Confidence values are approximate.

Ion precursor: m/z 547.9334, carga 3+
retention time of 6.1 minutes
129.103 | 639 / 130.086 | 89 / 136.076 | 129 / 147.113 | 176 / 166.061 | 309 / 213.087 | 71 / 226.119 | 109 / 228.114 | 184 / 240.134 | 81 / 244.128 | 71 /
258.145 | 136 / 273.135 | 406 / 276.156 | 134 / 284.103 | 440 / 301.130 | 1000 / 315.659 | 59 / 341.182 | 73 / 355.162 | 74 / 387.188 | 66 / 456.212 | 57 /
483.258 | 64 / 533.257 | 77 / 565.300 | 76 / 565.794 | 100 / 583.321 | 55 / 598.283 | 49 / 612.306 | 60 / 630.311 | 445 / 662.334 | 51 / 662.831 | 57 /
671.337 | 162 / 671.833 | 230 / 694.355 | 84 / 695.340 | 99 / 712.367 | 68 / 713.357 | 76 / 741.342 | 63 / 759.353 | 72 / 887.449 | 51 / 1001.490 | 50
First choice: YHPDKNKEPGAEEK (prob. 99%)
Modified residues: none
Molecular formula: C71H108N20O25
Precursor error: -0.7 ppm
Explained intensity: 75%
Cleavages seen: 9 of 13
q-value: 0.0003
Protein: DnaJ homolog subfamily B member 1 (DNAJB1, P25685)
Observed mass: 1640.778 Da
Order not shown by the fragments: Y1-H2, P3-D4, G10-E12
Fragment ions:
147.11	y1
276.16	y2
533.26	y5
630.31	y6
315.66	y6^2
759.35	y7
887.45	y8
1001.49	y9
565.30	y10^2
671.34	y12^2
301.13	b2
129.10	y1-H2O
130.09	y1-NH3
258.15	y2-H2O
387.19	y3-H2O
612.31	y6-H2O
741.34	y7-H2O
662.33	y12-H2O^2
273.14	a2
213.09	internal-PD
226.12	internal-PGA
244.13	internal-DK
341.18	internal-PDK
355.16	internal-EPGA
583.32	internal-PDKNK
712.37	internal-PDKNKE
136.08	Imm-Y
662.83	y12-H2O^2 M+1
671.83	y12^2 M+1

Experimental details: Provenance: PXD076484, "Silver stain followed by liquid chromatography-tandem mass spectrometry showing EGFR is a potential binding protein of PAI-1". The analysed material came from Homo sapiens. Conditions of this sample: strain: Panc-1; material: pancreatic ductal adenocarcinoma cells; treatment: pull-down with bait Flag-PAI-1; extract: anti-Flag immunoprecipitate. Proteins were digested with trypsin. Measured on Q Exactive Plus (HCD).